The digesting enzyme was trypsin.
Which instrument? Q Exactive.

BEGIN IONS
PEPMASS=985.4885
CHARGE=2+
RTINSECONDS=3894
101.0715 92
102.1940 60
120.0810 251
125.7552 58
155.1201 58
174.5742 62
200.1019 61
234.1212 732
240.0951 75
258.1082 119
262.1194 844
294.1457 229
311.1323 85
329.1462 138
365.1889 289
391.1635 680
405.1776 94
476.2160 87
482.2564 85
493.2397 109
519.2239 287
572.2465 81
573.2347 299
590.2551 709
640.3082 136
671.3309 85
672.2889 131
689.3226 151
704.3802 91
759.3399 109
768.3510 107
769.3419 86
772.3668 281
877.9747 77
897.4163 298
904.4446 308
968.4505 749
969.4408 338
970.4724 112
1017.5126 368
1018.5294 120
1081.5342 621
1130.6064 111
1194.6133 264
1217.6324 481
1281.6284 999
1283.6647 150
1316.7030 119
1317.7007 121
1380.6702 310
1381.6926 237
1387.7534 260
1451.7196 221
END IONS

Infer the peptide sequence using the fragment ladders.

In neutral form, the 2+ precursor at m/z 985.4885 has a mass of 1968.962 Da.

Series: y; read from: C-terminus; start: water plus a proton (19.018):
y2 294.1457: +275.1279 = possibly F + Q, or K + M(+15.99)
y3 365.1889: +71.0432 = A
y4 493.2397: +128.0508 = Q
y5 640.3082: +147.0685 = F
y7 897.4163: +257.1081 = possibly A + W, or E + Q
y8 968.4505: +71.0342 = A
y9 1081.5342: +113.0837 = L/I
y10 1194.6133: +113.0791 = L/I
y11 1281.6284: +87.0151 = S
What is left from the last y ion to MH+: 688.34 = a gap of unknown composition

b-ion series, N-terminus onward, starting at 1.007 (a proton):
b2 262.1194: +261.1121 = possibly F + N
b3 391.1635: +129.0441 = E
b4 519.2239: +128.0604 = Q
b5 590.2551: +71.0312 = A
b6 689.3226: +99.0675 = V

From these steps alone: <261.1121>EQAVSLLA<257.1081>FQA<275.1279>. Leu and Ile weigh the same, so both are written L.

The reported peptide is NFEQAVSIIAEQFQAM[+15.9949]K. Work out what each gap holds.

- NF: calculated 261.111, observed 261.1121
- EQ: calculated 257.101, observed 257.1081
- M[+15.9949]K: calculated 275.130, observed 275.1279
Total: 1968.962 Da calculated, 1968.962 Da from the precursor.

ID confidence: 99%
What each peak is: 101.0715 -> imm(Q), 120.0810 -> imm(F), 200.1019 -> int(QA), 234.1212 -> a2, 240.0951 -> int(EQ-H2O), 258.1082 -> int(EQ), 262.1194 -> b2, 294.1457 -> y2, 311.1323 -> int(EQA-H2O), 329.1462 -> int(EQA), 365.1889 -> y3, 391.1635 -> b3, 405.1776 -> int(FEQ), 476.2160 -> y4-NH3, 493.2397 -> y4, 519.2239 -> b4, 572.2465 -> b5-H2O, 573.2347 -> b5-NH3, 590.2551 -> b5, 640.3082 -> y5, 672.2889 -> b6-NH3, 689.3226 -> b6, 759.3399 -> b7-NH3, 897.4163 -> y7, 904.4446 -> y8-CH4SO, 968.4505 -> y8, 1081.5342 -> y9, 1194.6133 -> y10, 1281.6284 -> y11, 1387.7534 -> y13-CH4SO